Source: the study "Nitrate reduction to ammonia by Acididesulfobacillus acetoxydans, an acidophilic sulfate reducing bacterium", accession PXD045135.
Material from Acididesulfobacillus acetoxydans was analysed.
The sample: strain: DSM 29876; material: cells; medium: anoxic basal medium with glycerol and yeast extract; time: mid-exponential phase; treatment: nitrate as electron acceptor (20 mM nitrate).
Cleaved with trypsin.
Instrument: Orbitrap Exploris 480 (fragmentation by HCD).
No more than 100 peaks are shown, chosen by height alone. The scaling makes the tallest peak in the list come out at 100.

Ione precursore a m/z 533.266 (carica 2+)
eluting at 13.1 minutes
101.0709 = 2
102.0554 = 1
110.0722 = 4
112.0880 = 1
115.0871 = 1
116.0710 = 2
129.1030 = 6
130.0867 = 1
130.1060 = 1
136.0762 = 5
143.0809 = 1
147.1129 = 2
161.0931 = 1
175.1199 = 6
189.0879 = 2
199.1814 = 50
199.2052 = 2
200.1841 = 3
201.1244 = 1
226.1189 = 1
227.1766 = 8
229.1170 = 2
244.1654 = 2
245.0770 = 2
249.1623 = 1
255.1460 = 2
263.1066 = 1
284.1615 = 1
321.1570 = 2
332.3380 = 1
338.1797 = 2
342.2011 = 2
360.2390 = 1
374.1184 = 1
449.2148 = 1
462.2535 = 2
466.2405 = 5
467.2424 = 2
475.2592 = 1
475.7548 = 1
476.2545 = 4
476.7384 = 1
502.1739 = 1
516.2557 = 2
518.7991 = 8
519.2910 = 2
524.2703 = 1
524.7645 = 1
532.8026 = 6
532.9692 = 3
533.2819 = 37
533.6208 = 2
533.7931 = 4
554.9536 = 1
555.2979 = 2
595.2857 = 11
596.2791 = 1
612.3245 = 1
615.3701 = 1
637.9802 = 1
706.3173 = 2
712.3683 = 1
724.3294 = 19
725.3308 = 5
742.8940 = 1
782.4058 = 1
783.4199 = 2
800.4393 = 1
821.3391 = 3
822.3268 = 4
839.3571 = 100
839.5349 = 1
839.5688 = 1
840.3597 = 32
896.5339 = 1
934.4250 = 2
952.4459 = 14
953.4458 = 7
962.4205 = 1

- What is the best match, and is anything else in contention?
  LIDEEQYR
Est. probability: 99%

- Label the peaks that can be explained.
  175.12 (y1), 338.18 (y2), 466.24 (y3), 595.29 (y4), 724.33 (y5), 839.36 (y6), 952.45 (y7), 227.18 (b2), 342.20 (b3), 321.16 (y2-NH3), 449.21 (y3-NH3), 706.32 (y5-H2O), 821.34 (y6-H2O), 822.33 (y6-NH3), 934.43 (y7-H2O), 199.18 (a2), 245.08 (int DE), 374.12 (int DEE), 101.07 (Q immonium), 102.06 (E immonium), 112.09 (R-NH3 immonium), 136.08 (Y immonium), 200.18 (a2 M+1), 467.24 (y3 M+1), 725.33 (y5 M+1), 840.36 (y6 M+1), 953.45 (y7 M+1)

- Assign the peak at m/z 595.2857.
  The peak at m/z 595.2857 is y4: the last 4 residues (EQYR), charge 1+.

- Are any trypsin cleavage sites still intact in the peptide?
  No.

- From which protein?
  Hut operon positive regulatory protein (DEACI_0873, A0A8S0WWE3), residues 67 to 74.